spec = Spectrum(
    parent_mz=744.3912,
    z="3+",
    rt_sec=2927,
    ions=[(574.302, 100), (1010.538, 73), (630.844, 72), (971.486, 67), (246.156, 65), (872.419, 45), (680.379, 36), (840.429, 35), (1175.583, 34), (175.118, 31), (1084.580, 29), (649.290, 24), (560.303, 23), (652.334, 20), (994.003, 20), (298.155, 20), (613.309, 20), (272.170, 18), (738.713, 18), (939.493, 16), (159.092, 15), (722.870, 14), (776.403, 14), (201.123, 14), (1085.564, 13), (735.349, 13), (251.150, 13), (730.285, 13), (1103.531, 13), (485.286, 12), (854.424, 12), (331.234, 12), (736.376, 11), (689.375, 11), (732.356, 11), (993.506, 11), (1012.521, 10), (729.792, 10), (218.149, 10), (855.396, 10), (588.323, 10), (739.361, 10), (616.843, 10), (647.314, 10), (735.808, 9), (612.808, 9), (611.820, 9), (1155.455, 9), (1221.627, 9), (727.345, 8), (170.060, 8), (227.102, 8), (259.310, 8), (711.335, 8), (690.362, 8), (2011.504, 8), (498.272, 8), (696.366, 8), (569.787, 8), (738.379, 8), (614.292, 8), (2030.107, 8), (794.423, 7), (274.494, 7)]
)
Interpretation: RNVQLNDVAHLVQPSQADAR (0.99)
Monoisotopic mass: 2230.1567 Da
Precursor error: -2.2 ppm
Matched intensity: 58%
Observed mass: 2230.152 Da
Identified fragments: y1 175.118, y2 246.156, HL internal 251.150, b4 498.272, b10++ 574.302, b11++ 630.844, y6 647.314, b12++ 680.379, y13++ 696.366, y7-NH3 727.345, parent-H2O+++ 738.379, parent-NH3+++ 738.713, b7 840.429, y8-H2O 854.424, y8-NH3 855.396, y8 872.419, b8 939.493, y9 971.486, b18++ 993.506, b18++ M+1 994.003, b9 1010.538, y10 1084.580, y11 1221.627

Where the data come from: Species of origin: Homo sapiens. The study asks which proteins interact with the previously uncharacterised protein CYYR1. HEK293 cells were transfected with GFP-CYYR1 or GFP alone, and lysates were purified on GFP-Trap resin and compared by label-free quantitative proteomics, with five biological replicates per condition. Sample details: strain: HEK293; material: cell lysate; extract: GFP-Trap affinity pull-down. Protein cleavage by trypsin. Spectra were acquired by HCD fragmentation; the instrument was Q Exactive HF-X.